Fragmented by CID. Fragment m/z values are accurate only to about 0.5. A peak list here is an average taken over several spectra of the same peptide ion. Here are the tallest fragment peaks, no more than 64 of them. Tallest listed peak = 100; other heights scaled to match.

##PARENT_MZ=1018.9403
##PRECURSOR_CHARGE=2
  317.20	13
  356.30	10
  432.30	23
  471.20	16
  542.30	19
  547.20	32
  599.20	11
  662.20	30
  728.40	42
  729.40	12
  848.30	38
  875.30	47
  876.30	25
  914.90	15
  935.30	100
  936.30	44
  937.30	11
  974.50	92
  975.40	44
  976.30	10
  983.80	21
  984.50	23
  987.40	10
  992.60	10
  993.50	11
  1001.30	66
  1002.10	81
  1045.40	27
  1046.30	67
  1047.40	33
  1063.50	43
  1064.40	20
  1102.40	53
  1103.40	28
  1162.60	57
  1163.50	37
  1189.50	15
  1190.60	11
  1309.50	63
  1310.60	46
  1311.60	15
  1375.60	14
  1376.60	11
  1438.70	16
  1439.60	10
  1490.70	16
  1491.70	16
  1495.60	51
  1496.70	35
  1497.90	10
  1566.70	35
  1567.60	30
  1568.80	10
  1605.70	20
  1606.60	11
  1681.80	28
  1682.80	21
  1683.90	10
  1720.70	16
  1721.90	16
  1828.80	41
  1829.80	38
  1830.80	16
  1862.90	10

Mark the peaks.
  317.20 y3 +AAR
  432.30 y4 +D
  547.20 y5 +D
  662.20 y6 +D
  848.30 y7 +W
  935.30 y8 +S
  1063.50 y9 +Q
  1162.60 y10 +V
  1309.50 y11 +F
  1438.70 y12 +E
  1495.60 y13 +G
  1566.70 y14 +A
  1681.80 y15 +D
  1828.80 y16 +F
  914.90 y16^2+
  471.20 b4
  542.30 b5 +A
  599.20 b6 +G
  728.40 b7 +E
  875.30 b8 +F
  1102.40 b10 +VQ
  1189.50 b11 +S
  1375.60 b12 +W
  1490.70 b13 +D
  1605.70 b14 +D
  1720.70 b15 +D
  1045.40 y9-18
  974.50 b9 or y17-18^2+
  729.40 b7 isotope
  876.30 b8 isotope
  936.30 y8 isotope
  1064.40 y9 isotope
  1103.40 b10 isotope
  1163.50 y10 isotope
  1190.60 b11 isotope
  1310.60 y11 isotope
  1376.60 b12 isotope
  1439.60 y12 isotope
  1491.70 b13 isotope
  1496.70 y13 isotope
  1567.60 y14 isotope
  1606.60 b14 isotope
  1682.80 y15 isotope
  1829.80 y16 isotope

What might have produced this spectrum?
1) AHFDAGEFVQSWDDDAAR	99%

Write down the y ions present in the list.
y3, y4, y5, y6, y7, y8, y9, y10, y11, y12, y13, y14, y15 and y16.